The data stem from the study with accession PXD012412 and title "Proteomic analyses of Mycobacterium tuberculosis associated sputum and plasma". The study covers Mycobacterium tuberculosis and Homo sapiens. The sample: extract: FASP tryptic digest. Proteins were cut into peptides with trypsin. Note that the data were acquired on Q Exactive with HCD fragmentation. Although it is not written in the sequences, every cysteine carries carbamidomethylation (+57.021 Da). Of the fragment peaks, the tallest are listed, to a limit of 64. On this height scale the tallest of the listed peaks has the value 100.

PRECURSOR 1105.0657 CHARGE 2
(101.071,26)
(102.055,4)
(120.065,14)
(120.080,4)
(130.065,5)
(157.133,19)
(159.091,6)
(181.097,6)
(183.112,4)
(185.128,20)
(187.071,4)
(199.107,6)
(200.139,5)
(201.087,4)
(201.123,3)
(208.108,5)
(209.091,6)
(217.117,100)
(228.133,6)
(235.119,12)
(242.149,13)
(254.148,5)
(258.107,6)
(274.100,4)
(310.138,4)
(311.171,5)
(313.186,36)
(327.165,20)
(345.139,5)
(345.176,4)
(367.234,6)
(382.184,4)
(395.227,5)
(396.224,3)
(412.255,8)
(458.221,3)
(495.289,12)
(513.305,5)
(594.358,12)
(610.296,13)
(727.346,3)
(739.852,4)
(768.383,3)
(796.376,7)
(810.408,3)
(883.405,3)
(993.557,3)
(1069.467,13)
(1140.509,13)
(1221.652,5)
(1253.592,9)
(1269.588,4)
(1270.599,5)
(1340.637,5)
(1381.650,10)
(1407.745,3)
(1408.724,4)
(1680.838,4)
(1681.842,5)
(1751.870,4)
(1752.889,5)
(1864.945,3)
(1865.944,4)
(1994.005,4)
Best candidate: ALQVTVPHFLDWSGEALQPT
P(correct): 99%
Mods: none; Elemental formula: C102H153N25O30; Calculated monoisotopic mass: 2208.1215 Da; Error: -2.1 ppm; Explained intensity: 76%; Bonds covered: 12 of 19; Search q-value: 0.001; Protein: BPI fold-containing family B member 2 (BPIFB2, Q8N4F0); Protein positions: 48-67; Precursor neutral mass: 2208.117 Da; Peptide ends: one end was not made by the enzyme
Fragment assignments: 101.071 = Imm-Q; 102.055 = y1-H2O; 120.065 = y1; 120.080 = Imm-F; 157.133 = a2; 159.091 = Imm-W; 183.112 = int(VT-H2O); 185.128 = b2; 187.071 = int(GE); 199.107 = y2-H2O; 200.139 = int(QV-CO); 201.087 = int(EA); 201.123 = int(VT); 217.117 = y2; 228.133 = int(QV); 235.119 = int(PH); 242.149 = int(LQ); 258.107 = int(GEA); 274.100 = int(SGE); 313.186 = b3; 327.165 = y3-H2O; 345.139 = int(SGEA); 345.176 = y3; 382.184 = int(PHF); 395.227 = b4-NH3; 412.255 = b4; 495.289 = b5-H2O; 513.305 = b5; 594.358 = b6-H2O; 610.296 = int(PHFLD); 796.376 = int(PHFLDW); 993.557 = b9; 1221.652 = b11; 1407.745 = b12; 1680.838 = b15; 1681.842 = b15+i; 1751.870 = b16; 1864.945 = b17; 1865.944 = b17+i